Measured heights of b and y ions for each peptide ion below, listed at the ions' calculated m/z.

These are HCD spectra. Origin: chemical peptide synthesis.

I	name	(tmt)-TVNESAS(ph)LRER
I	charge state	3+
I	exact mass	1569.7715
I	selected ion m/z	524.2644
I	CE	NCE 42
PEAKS
175.119  79.0 <y1+>,
230.635  7.0 <y3++>,
287.177  25.0 <y4++>,
304.162  21.0 <y2+>,
331.218  81.0 <b1+>,
430.286  70.0 <b2+>,
460.263  3.0 <y3+>,
544.329  100.0 <b3+>,
673.372  51.0 <b4+>,
760.404  12.0 <b5+>
END

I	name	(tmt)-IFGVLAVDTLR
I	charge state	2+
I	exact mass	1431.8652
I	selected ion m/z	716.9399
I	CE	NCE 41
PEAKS
175.119  69.0 <y1+>,
288.203  11.0 <y2+>,
343.254  50.0 <b1+>,
389.251  100.0 <y3+>,
472.282  1.0 <y9++>,
490.323  16.0 <b2+>,
504.278  8.0 <y4+>,
547.344  41.0 <b3+>,
603.346  5.0 <y5+>,
646.413  62.0 <b4+>,
674.383  9.0 <y6+>,
759.497  44.0 <b5+>,
787.467  11.0 <y7+>,
830.534  35.0 <b6+>,
886.536  4.0 <y8+>,
929.602  8.0 <b7+>,
943.557  18.0 <y9+>,
1044.629  16.0 <b8+>,
1090.625  44.0 <y10+>,
1145.677  2.0 <b9+>
END

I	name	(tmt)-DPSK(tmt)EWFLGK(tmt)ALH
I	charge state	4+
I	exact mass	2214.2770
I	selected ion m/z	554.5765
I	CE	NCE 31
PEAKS
156.077  47.0 <y1+>,
269.161  5.0 <y2+>,
340.198  2.0 <y3+>,
345.197  9.0 <b1+>,
377.742  5.0 <y5++>,
434.284  4.0 <y6++>,
443.774  4.0 <b4++>,
508.295  16.0 <b5++>,
600.858  4.0 <y8++>,
601.335  14.0 <b6++>,
624.370  11.0 <y12+++>,
626.036  13.0 <b10+++>,
649.715  46.0 <b11+++>,
674.869  19.0 <b7++>,
687.410  100.0 <b12+++>,
731.411  3.0 <b8++>,
754.477  6.0 <y5+>,
759.922  1.0 <b9++>,
867.561  2.0 <y6+>
END

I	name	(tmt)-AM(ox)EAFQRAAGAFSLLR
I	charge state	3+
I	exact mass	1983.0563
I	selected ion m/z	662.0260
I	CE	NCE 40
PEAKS
175.119  100.0 <y1+>,
288.203  7.0 <y2+>,
301.207  20.0 <b1+>,
401.287  6.0 <y3+>,
448.243  4.0 <b2+>,
488.319  9.0 <y4+>,
531.314  5.0 <y10++>,
540.279  1.0 <b7++>,
577.285  12.0 <b3+>,
595.344  2.0 <y11++>,
635.388  14.0 <y5+>,
639.827  3.0 <b10++>,
648.322  12.0 <b4+>,
668.878  6.0 <y12++>,
675.345  8.0 <b11++>,
704.396  33.0 <y13++>,
706.425  8.0 <y6+>,
748.880  4.0 <b12++>,
763.446  35.0 <y7+>,
768.918  13.0 <y14++>,
792.396  5.0 <b13++>,
795.391  6.0 <b5+>,
834.483  34.0 <y8+>,
905.520  48.0 <y9+>,
923.449  1.0 <b6+>,
1221.625  1.0 <b9+>,
1278.646  1.0 <b10+>
END

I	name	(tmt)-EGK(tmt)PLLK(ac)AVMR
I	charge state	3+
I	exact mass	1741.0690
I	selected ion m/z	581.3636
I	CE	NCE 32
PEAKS
175.119  65.0 <y1+>,
203.118  2.0 <y3++>,
306.159  3.0 <y2+>,
359.213  23.0 <b1+>,
387.250  71.0 <b3++>,
405.228  5.0 <y3+>,
416.234  6.0 <b2+>,
435.776  3.0 <b4++>,
476.265  9.0 <y4+>,
485.299  6.0 <y8++>,
492.318  29.0 <b5++>,
548.860  35.0 <b6++>,
633.913  61.0 <b7++>,
646.370  15.0 <y5+>,
663.928  4.0 <y9++>,
669.431  100.0 <b8++>,
692.439  38.0 <y10++>,
718.966  67.0 <b9++>,
759.455  12.0 <y6+>,
773.492  3.0 <b3+>,
784.486  31.0 <b10++>,
969.591  29.0 <y8+>
END

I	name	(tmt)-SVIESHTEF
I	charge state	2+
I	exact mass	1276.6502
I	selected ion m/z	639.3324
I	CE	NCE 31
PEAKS
166.086  3.0 <y1+>,
317.202  4.0 <b1+>,
396.177  3.0 <y3+>,
416.271  11.0 <b2+>,
441.748  42.0 <b6++>,
492.272  56.0 <b7++>,
529.355  17.0 <b3+>,
533.235  5.0 <y4+>,
556.793  40.0 <b8++>,
620.267  4.0 <y5+>,
658.397  61.0 <b4+>,
745.429  100.0 <b5+>,
882.488  13.0 <b6+>,
961.463  1.0 <y8+>
END